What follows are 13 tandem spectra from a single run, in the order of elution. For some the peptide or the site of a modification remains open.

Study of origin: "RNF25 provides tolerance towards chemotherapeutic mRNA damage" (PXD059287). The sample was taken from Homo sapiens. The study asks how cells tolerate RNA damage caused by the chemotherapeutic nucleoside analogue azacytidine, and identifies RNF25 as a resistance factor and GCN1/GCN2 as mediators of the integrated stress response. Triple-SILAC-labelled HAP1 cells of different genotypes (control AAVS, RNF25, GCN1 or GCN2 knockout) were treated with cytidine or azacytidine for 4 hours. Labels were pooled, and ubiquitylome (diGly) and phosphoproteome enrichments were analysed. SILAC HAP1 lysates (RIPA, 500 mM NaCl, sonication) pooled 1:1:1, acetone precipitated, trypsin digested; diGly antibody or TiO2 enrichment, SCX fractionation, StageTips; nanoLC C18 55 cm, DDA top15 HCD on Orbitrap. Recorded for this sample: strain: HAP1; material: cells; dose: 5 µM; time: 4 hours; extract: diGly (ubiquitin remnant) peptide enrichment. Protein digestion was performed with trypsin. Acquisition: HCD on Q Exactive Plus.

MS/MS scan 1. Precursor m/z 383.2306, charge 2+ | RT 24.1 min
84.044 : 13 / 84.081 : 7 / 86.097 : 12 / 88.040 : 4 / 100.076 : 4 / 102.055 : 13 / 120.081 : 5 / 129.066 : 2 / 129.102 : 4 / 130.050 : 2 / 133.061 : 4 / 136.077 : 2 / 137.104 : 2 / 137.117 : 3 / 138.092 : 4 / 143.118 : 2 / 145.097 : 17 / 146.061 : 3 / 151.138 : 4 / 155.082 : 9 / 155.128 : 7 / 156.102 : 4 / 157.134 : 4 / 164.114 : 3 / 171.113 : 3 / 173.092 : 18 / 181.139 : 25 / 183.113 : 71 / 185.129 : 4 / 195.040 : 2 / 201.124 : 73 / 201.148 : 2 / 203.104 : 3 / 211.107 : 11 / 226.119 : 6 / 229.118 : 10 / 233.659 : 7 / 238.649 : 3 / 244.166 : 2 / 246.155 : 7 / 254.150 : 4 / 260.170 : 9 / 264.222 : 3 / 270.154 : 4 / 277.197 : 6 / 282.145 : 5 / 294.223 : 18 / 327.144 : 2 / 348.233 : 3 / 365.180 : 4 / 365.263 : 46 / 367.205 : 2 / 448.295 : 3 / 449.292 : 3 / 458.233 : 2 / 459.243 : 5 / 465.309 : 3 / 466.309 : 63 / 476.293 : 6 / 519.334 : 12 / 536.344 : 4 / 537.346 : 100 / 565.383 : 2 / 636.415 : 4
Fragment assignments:
y(1) +R(+6.02): 181.139
y(2) +I: 294.223
y(3) +A: 365.263
y(4) +T: 466.309
y(4)^2+: 233.659
y(5) +A: 537.346
y(6) +V: 636.415
b(2) +EV: 229.118
y(1)-17: 164.114
y(2)-17: 277.197
y(3)-17: 348.233
y(4)-18: 448.295
y(5)-18: 519.334
y(5)-18^2+: 260.170
b(2)-18: 211.107
b(3)-18: 282.145
a(1): 102.055
a(2): 201.124
int(VA-28): 143.118
int(AT-28): 145.097
int(AT-18): 155.082
int(AI-28): 157.134
int(VA): 171.113
int(AT): 173.092
int(AI): 185.129
Imm-E-18: 84.044
Imm-L/I: 86.097
Likeliest peptide: EVATAIR(+6.02) [very strong, 99%]
Elemental formula: C26[13C]6H58N10O11 | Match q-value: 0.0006 | Residues whose order the peaks leave open: none

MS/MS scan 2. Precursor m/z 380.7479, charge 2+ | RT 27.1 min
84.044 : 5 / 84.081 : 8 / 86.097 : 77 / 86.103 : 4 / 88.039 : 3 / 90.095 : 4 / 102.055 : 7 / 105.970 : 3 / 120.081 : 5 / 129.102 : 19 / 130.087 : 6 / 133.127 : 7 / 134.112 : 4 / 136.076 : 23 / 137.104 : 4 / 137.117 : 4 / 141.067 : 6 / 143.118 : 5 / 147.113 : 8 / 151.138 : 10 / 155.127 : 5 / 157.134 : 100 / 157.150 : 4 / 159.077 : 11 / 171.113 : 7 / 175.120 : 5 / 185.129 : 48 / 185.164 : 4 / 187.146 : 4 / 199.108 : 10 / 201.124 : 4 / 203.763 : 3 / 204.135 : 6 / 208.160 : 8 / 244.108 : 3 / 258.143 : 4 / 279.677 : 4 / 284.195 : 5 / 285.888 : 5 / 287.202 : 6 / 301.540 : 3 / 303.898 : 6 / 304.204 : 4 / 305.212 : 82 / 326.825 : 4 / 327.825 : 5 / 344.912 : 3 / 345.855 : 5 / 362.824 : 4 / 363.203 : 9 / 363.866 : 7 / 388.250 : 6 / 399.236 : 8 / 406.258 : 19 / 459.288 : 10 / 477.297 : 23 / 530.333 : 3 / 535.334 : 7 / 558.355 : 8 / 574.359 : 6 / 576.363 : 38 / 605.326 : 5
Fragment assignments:
y(1) +K(+4.03): 151.138
y(2) +G: 208.160
y(3) +P: 305.212
y(4) +T: 406.258
y(5) +A: 477.297
y(6) +V: 576.363
b(2) +AL: 185.129
b(3) +V: 284.195
y(1)-18: 133.127
y(1)-17: 134.112
y(3)-18: 287.202
y(4)-18: 388.250
y(5)-18: 459.288
y(6)-18: 558.355
y(6)-18^2+: 279.677
a(2): 157.134
int(VA-28): 143.118
int(VA): 171.113
int(TP): 199.108
Imm-L/I: 86.097
Likeliest peptide: ALVATPGK(+4.03) [very strong, 99%]
Elemental formula: C34H57[2H]4N9O10 | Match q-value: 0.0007 | Residues whose order the peaks leave open: A1-L2

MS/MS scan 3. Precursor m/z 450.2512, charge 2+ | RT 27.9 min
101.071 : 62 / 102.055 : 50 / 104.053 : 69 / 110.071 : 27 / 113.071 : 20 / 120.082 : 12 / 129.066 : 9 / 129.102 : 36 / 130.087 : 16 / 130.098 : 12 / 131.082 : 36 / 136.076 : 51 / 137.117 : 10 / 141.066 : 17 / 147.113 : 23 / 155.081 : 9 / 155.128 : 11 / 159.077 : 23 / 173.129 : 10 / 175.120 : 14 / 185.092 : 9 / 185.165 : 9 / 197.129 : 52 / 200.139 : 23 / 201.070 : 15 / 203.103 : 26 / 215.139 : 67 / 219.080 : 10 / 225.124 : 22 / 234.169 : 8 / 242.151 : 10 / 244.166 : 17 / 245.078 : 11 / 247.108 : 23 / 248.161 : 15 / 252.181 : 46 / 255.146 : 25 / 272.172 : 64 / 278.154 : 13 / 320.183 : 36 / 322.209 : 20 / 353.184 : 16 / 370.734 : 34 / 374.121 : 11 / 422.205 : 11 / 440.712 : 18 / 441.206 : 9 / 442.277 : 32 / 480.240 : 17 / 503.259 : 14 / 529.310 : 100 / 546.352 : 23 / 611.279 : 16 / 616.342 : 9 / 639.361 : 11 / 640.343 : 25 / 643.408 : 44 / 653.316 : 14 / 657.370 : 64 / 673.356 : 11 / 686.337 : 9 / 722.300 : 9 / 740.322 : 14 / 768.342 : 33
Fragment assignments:
y(1) +R: 175.120
y(2) +P: 272.172
y(4) +AV: 442.277
y(5) +S: 529.310
y(6) +Q: 657.370
y(2)-17: 255.146
y(6)-18: 639.361
y(6)-17: 640.343
y(6)-18^2+: 320.183
b(2)-18: 225.124
b(3)-18: 353.184
a(1): 102.055
a(2): 215.139
Imm-Q: 101.071
Likeliest peptide: ELQSAVPR [strong, 90%]
Elemental formula: C38H66N12O13 | Residues whose order the peaks leave open: E1-L2, A5-V6

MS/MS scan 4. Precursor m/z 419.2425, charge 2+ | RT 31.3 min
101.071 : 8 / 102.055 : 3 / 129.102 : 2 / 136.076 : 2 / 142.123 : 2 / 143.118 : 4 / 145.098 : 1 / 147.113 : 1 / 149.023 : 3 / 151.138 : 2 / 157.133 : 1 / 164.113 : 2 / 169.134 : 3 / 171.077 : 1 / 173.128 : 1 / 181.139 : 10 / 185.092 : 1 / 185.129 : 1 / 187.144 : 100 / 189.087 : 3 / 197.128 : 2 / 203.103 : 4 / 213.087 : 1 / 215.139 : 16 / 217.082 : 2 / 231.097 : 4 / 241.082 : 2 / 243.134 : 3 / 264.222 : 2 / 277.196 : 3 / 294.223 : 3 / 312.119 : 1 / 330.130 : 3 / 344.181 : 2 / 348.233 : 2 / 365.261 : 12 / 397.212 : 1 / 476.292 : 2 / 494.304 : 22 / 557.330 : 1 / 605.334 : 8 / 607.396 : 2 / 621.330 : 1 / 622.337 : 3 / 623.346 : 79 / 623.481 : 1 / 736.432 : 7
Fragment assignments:
y(1) +R(+6.02): 181.139
y(2) +I: 294.223
y(3) +A: 365.261
y(4) +E: 494.304
y(5) +E: 623.346
y(6) +L: 736.432
b(2) +TL: 215.139
b(3) +E: 344.181
y(1)-17: 164.113
y(2)-17: 277.196
y(3)-17: 348.233
y(4)-18: 476.292
y(5)-18: 605.334
b(2)-18: 197.128
a(2): 187.144
int(AI-28): 157.133
int(AI): 185.129
int(LE): 243.134
int(EEA-18): 312.119
int(EEA): 330.130
Imm-E: 102.055
Likeliest peptide: TLEEAIR(+6.02) [moderate, 65%] or TLEEALR(+6.02) [very weak, 35%]

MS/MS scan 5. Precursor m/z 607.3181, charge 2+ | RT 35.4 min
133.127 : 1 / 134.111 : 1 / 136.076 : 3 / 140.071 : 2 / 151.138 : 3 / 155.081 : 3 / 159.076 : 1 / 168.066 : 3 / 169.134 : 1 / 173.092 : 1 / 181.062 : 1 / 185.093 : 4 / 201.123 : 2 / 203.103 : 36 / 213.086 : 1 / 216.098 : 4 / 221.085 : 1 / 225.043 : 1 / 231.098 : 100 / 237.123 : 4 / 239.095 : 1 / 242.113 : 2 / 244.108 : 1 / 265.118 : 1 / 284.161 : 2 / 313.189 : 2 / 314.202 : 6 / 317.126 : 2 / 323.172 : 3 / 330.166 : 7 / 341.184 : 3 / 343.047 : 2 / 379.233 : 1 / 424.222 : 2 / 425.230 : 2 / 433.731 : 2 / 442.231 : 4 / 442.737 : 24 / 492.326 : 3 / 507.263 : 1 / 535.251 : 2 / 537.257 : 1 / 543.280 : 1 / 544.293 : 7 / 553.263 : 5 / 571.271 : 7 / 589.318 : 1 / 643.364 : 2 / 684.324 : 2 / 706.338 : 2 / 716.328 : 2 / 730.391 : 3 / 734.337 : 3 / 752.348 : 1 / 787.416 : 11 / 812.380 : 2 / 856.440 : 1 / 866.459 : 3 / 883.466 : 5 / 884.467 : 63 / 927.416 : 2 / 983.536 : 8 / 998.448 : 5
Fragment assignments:
y(1) +K(+4.03): 151.138
y(2) +Y: 314.202
y(4) +TE: 544.293
y(5) +V: 643.364
y(6) +S: 730.391
y(7) +G: 787.416
y(8) +P: 884.467
y(8)^2+: 442.737
y(9) +V: 983.536
b(2) +TE: 231.098
b(3) +V: 330.166
b(6) +PGS: 571.271
y(1)-18: 133.127
y(1)-17: 134.111
y(3)-18: 425.230
y(8)-18: 866.459
y(8)-18^2+: 433.731
b(2)-18: 213.086
b(6)-18: 553.263
a(2): 203.103
a(6): 543.280
int(PG): 155.081
int(VT): 201.123
int(PGS): 242.113
int(VPGS): 341.184
int(PGSVT): 442.231
Imm-Y: 136.076
Likeliest peptide: TEVPGSVTEYK(+4.03) [very strong, 99%]
Elemental formula: C53H80[2H]4N12O20 | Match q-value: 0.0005 | Residues whose order the peaks leave open: T1-E2, T8-E9

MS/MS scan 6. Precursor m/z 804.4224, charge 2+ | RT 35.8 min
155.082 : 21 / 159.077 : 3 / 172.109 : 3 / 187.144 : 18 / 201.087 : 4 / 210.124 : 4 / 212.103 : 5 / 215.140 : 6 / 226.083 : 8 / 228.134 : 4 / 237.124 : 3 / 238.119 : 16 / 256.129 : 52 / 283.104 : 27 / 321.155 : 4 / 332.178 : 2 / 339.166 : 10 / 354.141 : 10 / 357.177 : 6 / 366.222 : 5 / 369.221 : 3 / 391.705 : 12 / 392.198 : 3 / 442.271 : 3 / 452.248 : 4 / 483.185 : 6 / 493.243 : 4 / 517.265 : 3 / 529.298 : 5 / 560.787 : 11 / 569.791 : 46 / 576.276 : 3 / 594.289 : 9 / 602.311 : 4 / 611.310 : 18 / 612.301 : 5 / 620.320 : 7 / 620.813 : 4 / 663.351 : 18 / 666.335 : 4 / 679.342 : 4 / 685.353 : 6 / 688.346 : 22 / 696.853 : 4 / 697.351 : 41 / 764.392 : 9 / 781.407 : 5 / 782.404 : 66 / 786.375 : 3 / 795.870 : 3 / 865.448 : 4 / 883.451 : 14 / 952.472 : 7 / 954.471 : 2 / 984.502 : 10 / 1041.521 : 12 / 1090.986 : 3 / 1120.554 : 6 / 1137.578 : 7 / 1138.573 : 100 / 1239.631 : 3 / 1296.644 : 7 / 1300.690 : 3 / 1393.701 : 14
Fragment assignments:
y(5): 517.265
y(7) +PA: 685.353
y(8) +P: 782.404
y(8)^2+: 391.705
y(9) +T: 883.451
y(10) +T: 984.502
y(11) +G: 1041.521
y(12) +P: 1138.573
y(12)^2+: 569.791
y(13) +T: 1239.631
y(13)^2+: 620.320
y(14) +G: 1296.644
y(15) +P: 1393.701
y(15)^2+: 697.351
b(2) +TL: 215.140
y(8)-18: 764.392
y(9)-18: 865.448
y(12)-18: 1120.554
y(12)-18^2+: 560.787
y(13)-18^2+: 611.310
y(15)-18^2+: 688.346
b(5)-18: 452.248
a(2): 187.144
int(PG): 155.082
int(GT): 159.077
int(PGT-18): 238.119
int(PGT): 256.129
int(TPGT): 357.177
Likeliest peptide: TLPGTPGTTPPAASSSR(+10.01) [very strong, 99%]
Elemental formula: C61[13C]6H112N16[15N]4O25 | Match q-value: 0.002 | Residues whose order the peaks leave open: T1-L2, P11-A12, A13-R17

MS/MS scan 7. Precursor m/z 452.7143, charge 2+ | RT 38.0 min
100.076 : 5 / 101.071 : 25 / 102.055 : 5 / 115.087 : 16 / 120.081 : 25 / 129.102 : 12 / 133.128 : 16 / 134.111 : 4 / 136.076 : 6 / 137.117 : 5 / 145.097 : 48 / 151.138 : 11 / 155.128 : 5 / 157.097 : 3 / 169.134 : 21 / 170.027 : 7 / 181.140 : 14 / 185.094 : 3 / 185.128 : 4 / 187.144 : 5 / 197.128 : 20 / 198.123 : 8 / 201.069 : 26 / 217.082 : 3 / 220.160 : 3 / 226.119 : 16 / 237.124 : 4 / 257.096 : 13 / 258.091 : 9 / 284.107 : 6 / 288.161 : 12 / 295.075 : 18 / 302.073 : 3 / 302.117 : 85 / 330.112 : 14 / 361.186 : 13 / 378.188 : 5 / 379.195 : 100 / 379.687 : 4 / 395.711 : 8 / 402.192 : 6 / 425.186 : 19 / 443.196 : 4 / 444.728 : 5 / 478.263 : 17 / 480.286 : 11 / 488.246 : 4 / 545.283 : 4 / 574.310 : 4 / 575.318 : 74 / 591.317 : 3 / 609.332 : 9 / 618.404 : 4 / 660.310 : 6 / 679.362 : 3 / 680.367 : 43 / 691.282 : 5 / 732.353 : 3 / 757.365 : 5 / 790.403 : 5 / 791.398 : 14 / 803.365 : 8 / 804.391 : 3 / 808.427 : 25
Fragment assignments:
y(1) +R(+6.02): 181.140
y(5): 732.353
y(6) +A: 803.365
y(6)^2+: 402.192
b(3)-18: 302.117
a(2): 145.097
Imm-Q: 101.071
Imm-E: 102.055
Imm-F: 120.081
Likeliest peptide: TAM(+15.99)EFQR(+6.02) [moderate, 75%]

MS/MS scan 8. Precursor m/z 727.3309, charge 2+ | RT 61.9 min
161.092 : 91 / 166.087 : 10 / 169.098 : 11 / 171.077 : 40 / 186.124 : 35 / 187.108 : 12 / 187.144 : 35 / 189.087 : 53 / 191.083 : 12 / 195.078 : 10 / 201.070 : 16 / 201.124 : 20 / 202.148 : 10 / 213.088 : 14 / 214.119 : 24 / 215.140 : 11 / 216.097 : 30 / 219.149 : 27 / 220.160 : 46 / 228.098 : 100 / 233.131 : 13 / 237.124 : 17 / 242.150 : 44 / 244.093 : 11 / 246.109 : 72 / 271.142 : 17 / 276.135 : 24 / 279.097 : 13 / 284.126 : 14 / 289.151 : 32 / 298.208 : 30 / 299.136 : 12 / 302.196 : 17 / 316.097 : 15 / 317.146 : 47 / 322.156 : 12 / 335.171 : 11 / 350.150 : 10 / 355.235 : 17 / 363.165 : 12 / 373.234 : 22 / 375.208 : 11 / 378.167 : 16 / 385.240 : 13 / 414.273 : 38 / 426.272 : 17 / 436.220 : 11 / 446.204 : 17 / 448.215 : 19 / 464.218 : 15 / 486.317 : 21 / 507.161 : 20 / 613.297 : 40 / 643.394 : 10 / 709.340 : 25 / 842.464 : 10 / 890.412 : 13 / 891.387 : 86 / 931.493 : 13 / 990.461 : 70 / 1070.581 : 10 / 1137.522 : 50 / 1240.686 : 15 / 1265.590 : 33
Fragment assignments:
y(1) +F: 166.087
y(2) +K[+4.0251]: 298.208
y(3) +S: 385.240
y(4) +C[+125.0477]: 613.297
y(6) +YD: 891.387
y(6)^2+: 446.204
y(7) +V: 990.461
y(8) +F: 1137.522
y(10) +GA: 1265.590
b(2) +TS: 189.087
b(3) +G: 246.109
b(4) +A: 317.146
b(5) +F: 464.218
b(2)-18: 171.077
b(3)-18: 228.098
b(4)-18: 299.136
a(2): 161.092
a(4): 289.151
a(5): 436.220
int(SK[+4.0251]-18): 202.148
int(SGA): 216.097
int(SK[+4.0251]): 220.160
int(GAF): 276.135
int(YD): 279.097
int(C[+125.0477]S): 316.097
int(SGAF): 363.165
int(VYD): 378.167
int(C[+125.0477]SK[+4.0251]): 448.215
Likeliest peptide: TSGAFVYDC[+125.0477]SK[+4.0251]F [strong, 90%]

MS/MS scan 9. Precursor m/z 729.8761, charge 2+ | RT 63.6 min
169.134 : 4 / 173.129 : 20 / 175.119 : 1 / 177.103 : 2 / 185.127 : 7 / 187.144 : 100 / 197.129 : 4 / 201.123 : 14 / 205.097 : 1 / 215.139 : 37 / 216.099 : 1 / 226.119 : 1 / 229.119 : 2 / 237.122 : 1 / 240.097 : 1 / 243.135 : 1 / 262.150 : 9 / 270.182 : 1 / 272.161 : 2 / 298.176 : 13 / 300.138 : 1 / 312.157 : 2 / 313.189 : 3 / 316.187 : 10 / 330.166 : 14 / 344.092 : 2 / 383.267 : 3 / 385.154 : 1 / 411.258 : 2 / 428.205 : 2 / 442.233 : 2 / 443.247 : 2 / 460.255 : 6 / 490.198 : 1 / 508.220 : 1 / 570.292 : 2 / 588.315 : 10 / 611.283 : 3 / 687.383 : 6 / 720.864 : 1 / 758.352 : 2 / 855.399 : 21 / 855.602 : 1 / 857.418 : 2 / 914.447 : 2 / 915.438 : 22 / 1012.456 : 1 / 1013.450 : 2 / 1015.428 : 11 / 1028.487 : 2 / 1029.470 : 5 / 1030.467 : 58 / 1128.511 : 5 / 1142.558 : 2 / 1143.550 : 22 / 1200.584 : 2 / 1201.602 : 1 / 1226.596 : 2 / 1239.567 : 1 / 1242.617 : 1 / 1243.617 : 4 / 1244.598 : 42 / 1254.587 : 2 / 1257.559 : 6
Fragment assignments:
y(1) +R[+10.0083]: 185.127
y(2) +Q: 313.189
y(3) +F: 460.255
y(4) +Q: 588.315
y(5) +V: 687.383
y(6) +C[+125.0477]: 915.438
y(7) +D: 1030.467
y(8) +I: 1143.550
y(9) +T: 1244.598
b(2) +TL: 215.139
b(3) +T: 316.187
y(7)-18: 1012.456
y(9)-18: 1226.596
b(2)-18: 197.129
b(3)-18: 298.176
b(4)-18: 411.258
a(2): 187.144
precursor-18^2+: 720.864
int(ID-28): 201.123
int(ID): 229.119
int(TID-18): 312.157
int(TID): 330.166
int(DC[+125.0477]): 344.092
int(LTID): 443.247
Likeliest peptide: TLTIDC[+125.0477]VQFQR[+10.0083] [strong, 90%]

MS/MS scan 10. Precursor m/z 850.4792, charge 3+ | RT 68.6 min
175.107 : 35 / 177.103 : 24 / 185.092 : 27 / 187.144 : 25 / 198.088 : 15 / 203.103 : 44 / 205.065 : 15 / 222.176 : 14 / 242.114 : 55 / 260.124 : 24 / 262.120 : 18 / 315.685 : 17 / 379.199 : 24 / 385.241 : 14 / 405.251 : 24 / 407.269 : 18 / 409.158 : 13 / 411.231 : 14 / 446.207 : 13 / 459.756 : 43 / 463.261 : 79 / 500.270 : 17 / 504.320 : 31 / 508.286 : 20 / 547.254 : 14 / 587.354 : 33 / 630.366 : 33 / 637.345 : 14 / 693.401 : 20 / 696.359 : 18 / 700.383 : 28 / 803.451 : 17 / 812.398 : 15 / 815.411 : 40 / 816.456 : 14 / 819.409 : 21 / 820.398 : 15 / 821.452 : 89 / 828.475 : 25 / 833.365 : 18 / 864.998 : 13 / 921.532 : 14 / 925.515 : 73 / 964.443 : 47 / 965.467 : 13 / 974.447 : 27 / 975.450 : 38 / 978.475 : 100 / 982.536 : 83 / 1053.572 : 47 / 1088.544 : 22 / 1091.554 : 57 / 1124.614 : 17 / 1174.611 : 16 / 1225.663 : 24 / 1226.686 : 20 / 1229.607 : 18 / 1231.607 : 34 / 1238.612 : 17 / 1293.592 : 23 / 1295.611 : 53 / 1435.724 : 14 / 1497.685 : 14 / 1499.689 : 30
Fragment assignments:
y(6): 630.366
y(6)^2+: 315.685
y(8) +PT: 828.475
y(9) +P: 925.515
y(9)^2+: 463.261
y(10) +G: 982.536
y(11) +A: 1053.572
y(12) +A: 1124.614
y(13) +T: 1225.663
y(17)^2+: 816.456
y(18)^2+ +P: 864.998
b(8): 693.401
b(10) +GA: 821.452
b(10)-18: 803.451
int(PPPL): 405.251
int(PPLV): 407.269
int(PPPLV): 504.320
Likeliest peptide: TPPAAAALGAPPPLVTAAGPPTPPGPPR(+10.01) [strong, 90%]
Elemental formula: C111[13C]6H187N27[15N]4O32 | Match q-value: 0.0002 | Residues whose order the peaks leave open: T1-L8, G9-A10, P12-V15, P21-T22, P23-R28

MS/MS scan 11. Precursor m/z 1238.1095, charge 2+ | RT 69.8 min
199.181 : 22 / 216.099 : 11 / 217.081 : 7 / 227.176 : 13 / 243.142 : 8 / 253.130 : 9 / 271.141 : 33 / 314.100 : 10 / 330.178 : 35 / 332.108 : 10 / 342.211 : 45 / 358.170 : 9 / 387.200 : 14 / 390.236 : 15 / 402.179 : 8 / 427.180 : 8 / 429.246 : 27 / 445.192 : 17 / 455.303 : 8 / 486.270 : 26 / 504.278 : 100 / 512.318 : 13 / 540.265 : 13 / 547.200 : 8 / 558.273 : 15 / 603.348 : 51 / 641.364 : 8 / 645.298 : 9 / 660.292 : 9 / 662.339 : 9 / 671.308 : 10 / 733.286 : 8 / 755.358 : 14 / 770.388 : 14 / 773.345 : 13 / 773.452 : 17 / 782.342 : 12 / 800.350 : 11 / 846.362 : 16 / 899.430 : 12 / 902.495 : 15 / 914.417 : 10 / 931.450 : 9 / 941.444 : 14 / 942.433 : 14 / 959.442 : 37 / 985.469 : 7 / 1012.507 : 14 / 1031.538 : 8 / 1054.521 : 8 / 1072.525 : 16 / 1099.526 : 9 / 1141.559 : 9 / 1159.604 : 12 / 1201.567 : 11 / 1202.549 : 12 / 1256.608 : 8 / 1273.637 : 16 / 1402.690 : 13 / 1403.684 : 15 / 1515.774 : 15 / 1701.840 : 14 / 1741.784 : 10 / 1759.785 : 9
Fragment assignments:
y(4): 504.278
y(5) +V: 603.348
y(7) +GI: 773.452
y(8) +E: 902.495
y(9) +E: 1031.538
y(11) +GA: 1159.604
y(12) +N: 1273.637
y(13) +E: 1402.690
y(14) +L: 1515.774
y(15) +W: 1701.840
b(2) +LL: 227.176
b(5) +DSE: 558.273
b(6) +S: 645.298
b(8) +QW: 959.442
b(9) +L: 1072.525
b(10) +E: 1201.567
y(4)-18: 486.270
y(12)-17: 1256.608
b(5)-18: 540.265
b(7)-18: 755.358
b(8)-18: 941.444
b(8)-17: 942.433
b(9)-18: 1054.521
b(16)-17: 1741.784
b(20)-18^2+: 1141.559
a(2): 199.181
a(8): 931.450
int(SQ): 216.099
int(SE): 217.081
int(DSE-18): 314.100
int(K(+114.04)S): 330.178
int(DSE): 332.108
int(K(+114.04)SG): 387.200
int(SQW): 402.179
int(VK(+114.04)S): 429.246
int(LDSE): 445.192
int(GIVK(+114.04)): 512.318
y(13) isotope: 1403.684
Likeliest peptide: LLDSESQWLENGAEEGIVK(+114.04)SGV with an M+1 precursor [very strong, 99%]
Elemental formula: C106H168N28O40 | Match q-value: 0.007 | Residues whose order the peaks leave open: D3-E5, G12-A13, G16-I17, K19-V22

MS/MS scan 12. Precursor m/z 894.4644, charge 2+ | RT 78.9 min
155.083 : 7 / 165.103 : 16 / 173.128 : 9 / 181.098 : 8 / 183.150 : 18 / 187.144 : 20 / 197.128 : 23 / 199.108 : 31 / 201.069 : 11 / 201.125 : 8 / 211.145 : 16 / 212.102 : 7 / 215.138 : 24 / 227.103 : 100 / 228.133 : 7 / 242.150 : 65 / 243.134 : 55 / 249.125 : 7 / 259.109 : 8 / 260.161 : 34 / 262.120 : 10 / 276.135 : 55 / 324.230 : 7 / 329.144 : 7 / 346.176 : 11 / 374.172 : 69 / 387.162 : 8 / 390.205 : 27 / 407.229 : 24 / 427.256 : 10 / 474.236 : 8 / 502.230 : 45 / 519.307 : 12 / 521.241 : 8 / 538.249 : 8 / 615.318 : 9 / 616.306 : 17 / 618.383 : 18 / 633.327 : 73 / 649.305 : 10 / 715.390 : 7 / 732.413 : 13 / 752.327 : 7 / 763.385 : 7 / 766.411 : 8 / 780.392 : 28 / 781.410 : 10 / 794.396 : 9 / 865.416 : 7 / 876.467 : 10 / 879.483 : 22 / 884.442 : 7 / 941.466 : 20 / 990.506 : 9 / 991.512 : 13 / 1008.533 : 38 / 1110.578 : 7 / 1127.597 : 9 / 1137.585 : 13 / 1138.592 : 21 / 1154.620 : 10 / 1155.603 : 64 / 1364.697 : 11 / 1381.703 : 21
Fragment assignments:
y(2) +QL: 260.161
y(3) +F: 407.229
y(5) +PE: 633.327
y(6) +F: 780.392
b(2) +LT: 215.138
b(5) +GK(+4.03)D: 519.307
b(6) +V: 618.383
b(7) +N: 732.413
b(8) +F: 879.483
b(9) +E: 1008.533
b(10) +F: 1155.603
b(12) +PE: 1381.703
y(2)-18: 242.150
y(2)-17: 243.134
y(3)-17: 390.205
y(5)-18: 615.318
y(5)-17: 616.306
b(2)-18: 197.128
b(7)-17: 715.390
b(9)-18: 990.506
b(9)-17: 991.512
b(10)-18: 1137.585
b(10)-17: 1138.592
a(2): 187.144
a(10): 1127.597
int(PE-28): 199.108
int(PE): 227.103
int(NF): 262.120
int(FQ): 276.135
int(DVN): 329.144
int(EFP): 374.172
int(PEFQ): 502.230
int(FEFP): 521.241
Likeliest peptide: LTGK(+4.03)DVNFEFPEFQL [very strong, 99%]
Elemental formula: C84H118[2H]4N18O25 | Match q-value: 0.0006 | Residues whose order the peaks leave open: L1-T2, G3-D5, P11-E12, Q14-L15

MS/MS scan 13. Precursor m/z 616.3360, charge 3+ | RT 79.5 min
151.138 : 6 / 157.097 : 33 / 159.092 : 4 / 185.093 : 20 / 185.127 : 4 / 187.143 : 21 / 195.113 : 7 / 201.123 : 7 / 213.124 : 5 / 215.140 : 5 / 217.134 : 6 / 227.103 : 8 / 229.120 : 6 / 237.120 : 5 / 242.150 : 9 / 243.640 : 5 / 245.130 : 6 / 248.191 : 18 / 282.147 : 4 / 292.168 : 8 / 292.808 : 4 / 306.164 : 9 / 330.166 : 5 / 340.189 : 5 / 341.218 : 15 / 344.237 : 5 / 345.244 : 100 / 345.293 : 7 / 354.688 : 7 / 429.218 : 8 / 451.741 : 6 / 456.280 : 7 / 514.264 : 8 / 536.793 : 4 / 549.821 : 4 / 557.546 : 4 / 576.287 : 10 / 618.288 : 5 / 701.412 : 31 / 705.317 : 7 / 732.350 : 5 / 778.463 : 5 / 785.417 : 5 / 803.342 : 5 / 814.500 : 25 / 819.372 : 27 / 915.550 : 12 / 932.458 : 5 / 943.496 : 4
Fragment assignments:
y(1) +K(+4.03): 151.138
y(2) +P: 248.191
y(3) +P: 345.244
y(6) +DLQ: 701.412
y(7) +L: 814.500
y(8) +T: 915.550
b(2) +SP: 185.093
b(3) +P: 282.147
b(4) +F: 429.218
b(5) +F: 576.287
b(6) +E: 705.317
b(7) +N: 819.372
b(8) +L: 932.458
y(4)-17: 456.280
a(2): 157.097
int(LT-28): 187.143
int(PP): 195.113
int(LD-28): 201.123
int(LT): 215.140
int(PF-28): 217.134
int(LD): 229.120
int(LQ): 242.150
int(PF): 245.130
int(TLD): 330.166
Likeliest peptide: SPPFFENLTLDLQPPK(+4.03) [very strong, 99%]
Elemental formula: C87H127[2H]4N19O25 | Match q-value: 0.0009 | Residues whose order the peaks leave open: S1-P2, D11-Q13